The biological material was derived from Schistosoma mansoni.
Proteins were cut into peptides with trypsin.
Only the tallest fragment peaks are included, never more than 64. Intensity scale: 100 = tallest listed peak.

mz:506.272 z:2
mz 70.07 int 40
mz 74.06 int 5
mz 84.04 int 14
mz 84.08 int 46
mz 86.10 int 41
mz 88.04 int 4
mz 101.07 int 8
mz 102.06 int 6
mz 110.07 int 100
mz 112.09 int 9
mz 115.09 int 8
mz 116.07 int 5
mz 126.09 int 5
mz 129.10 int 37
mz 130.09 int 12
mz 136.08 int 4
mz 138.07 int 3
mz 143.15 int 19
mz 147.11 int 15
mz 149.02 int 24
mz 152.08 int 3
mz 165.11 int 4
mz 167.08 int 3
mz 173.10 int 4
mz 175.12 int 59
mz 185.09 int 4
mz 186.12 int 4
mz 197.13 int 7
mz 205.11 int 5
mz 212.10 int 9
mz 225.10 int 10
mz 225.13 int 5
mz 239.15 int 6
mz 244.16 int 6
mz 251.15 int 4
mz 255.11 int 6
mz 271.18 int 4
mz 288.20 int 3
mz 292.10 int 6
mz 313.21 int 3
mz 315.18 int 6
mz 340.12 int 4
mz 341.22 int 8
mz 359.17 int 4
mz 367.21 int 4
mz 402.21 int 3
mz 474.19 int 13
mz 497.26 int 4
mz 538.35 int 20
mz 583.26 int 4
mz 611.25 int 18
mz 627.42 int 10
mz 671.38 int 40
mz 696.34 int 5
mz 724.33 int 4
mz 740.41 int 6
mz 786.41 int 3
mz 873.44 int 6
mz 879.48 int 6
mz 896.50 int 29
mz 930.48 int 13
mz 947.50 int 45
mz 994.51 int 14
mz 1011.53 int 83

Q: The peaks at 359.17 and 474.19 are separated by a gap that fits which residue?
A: Gap 115.02: aspartate (D), residue mass 115.03.

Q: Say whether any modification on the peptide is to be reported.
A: The answer is no.

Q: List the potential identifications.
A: DRSDHIIR
Certainty: 0.99

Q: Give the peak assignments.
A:
86.10 → immonium L/I
88.04 → a_1
110.07 → immonium H
112.09 → immonium R-NH3
175.12 → y_1
255.11 → b_2-NH3
271.18 → y_2-NH3
288.20 → y_2
340.12 → internal SDH
359.17 → b_3
474.19 → b_4
497.26 → parent-H2O++
538.35 → y_4
583.26 → a_5
611.25 → b_5
696.34 → a_6
724.33 → b_6
740.41 → y_6
879.48 → y_7-NH3
896.50 → y_7
1011.53 → parent

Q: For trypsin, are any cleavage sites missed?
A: 1 in total, after R2.

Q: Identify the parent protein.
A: Translocon-associated protein subunit alpha (c7393_g1_i1, A0A146MID7), residues 255 to 262 (not unique: other genes encoding it, 1).

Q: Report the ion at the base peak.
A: The ion observed at m/z 110.07 is immonium H. It represents the immonium ion of histidine.

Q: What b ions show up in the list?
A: b3, b4, b5 and b6.